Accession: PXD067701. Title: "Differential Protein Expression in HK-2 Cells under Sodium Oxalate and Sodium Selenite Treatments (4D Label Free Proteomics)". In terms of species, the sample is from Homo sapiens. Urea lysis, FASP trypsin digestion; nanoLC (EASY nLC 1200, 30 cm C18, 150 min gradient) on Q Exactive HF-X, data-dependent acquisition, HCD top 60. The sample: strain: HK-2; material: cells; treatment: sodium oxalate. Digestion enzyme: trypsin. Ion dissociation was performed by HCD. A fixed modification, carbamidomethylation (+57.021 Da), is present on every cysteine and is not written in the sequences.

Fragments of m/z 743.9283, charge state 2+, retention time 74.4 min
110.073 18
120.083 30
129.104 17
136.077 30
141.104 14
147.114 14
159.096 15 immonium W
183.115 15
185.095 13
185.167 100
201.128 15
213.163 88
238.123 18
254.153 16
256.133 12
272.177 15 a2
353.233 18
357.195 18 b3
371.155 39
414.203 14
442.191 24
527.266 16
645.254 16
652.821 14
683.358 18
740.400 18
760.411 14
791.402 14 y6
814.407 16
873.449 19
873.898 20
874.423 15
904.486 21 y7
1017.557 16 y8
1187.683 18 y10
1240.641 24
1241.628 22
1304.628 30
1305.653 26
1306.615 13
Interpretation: LWGLLIEETEKR
Probability: 0.85
Competing matches: none
Molecular formula: C68H111N17O20
Calculated mass: 1485.8191 Da
Share of listed intensity explained: 13%
Bonds covered: 5 of 11
Taxon: Homo sapiens
Observed mass: 1485.842 Da
Peptide ends: one end was not made by the enzyme